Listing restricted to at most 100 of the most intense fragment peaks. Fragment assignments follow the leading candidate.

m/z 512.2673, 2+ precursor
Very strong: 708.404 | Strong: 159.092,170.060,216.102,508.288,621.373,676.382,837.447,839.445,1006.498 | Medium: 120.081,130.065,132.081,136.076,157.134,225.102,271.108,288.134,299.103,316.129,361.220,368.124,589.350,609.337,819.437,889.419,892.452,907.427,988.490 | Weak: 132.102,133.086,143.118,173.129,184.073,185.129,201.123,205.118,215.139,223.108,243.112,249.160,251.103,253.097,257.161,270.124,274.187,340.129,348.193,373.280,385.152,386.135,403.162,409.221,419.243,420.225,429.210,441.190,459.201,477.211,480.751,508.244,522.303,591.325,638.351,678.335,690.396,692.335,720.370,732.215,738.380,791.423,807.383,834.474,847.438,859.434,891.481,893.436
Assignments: 120.08 is F immonium, 159.09 is W immonium, 173.13 is int(SL-28), 201.12 is int(SL), 257.16 is y2-17, 274.19 is y2, 288.13 is a2, 316.13 is b2, 348.19 is int(SLF), 361.22 is y3, 385.15 is b3-18, 403.16 is b3, 508.29 is y4, 621.37 is y5, 690.40 is y6-18, 708.40 is y6, 819.44 is y7-18, 837.45 is y7, 889.42 is b7-17
Interpretation: WESLFSRV
Estimated confidence: 99%
Alternatives: none
Chemical formula: C48H70N12O13 | Monoisotopic mass: 1022.5185 Da | Mass error: +1.5 ppm | Cleavages seen: 6 of 7 | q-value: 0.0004 | Protein: Fatty acid synthase (FASN, P49327) | Position in protein: 1377-1384 | Taxon: Homo sapiens | Precursor neutral mass: 1022.520 Da

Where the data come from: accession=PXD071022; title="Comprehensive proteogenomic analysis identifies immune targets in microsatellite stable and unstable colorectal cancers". The material is from Homo sapiens. Keep in mind that nobody digested this sample with a protease before measuring it. MS/MS acquired on Orbitrap Ascend.